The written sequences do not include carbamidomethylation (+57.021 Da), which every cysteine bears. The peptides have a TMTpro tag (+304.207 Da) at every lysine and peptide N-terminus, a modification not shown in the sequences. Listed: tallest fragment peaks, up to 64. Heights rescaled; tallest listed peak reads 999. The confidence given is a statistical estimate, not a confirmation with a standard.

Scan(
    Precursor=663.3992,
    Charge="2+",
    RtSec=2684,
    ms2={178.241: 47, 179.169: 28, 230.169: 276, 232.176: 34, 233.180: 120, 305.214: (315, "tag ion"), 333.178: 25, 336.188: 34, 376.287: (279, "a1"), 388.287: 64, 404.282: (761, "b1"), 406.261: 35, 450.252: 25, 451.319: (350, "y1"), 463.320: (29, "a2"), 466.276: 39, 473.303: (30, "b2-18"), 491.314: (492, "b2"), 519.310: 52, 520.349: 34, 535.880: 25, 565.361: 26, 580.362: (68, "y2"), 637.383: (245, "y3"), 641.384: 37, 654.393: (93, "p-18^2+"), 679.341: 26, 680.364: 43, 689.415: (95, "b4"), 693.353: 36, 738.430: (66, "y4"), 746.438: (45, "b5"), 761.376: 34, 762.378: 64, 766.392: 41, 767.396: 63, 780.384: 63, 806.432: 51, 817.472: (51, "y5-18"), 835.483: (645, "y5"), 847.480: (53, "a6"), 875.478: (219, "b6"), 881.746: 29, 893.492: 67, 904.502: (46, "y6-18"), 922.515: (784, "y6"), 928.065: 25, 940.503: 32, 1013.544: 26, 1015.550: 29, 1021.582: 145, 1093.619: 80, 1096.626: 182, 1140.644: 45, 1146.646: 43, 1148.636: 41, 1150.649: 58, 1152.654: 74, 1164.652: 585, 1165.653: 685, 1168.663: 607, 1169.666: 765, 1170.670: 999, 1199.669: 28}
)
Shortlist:
  VSPTGEK, probability 99%
Modified residues: only the fixed ones | Elemental formula: C46[13C]14H102N10[15N]4O18 | Intensity explained: 44% | Bond coverage: 6 of 6 | Protein's organism: Homo sapiens

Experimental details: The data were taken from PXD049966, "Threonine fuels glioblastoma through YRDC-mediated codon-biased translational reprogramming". Organism of origin: Homo sapiens. Sample details: strain: GSC456; material: glioblastoma stem cells; health: glioblastoma; fraction: 04. The protein sample was treated with trypsin for digestion. Instrument: Orbitrap Fusion Lumos; fragmentation: HCD.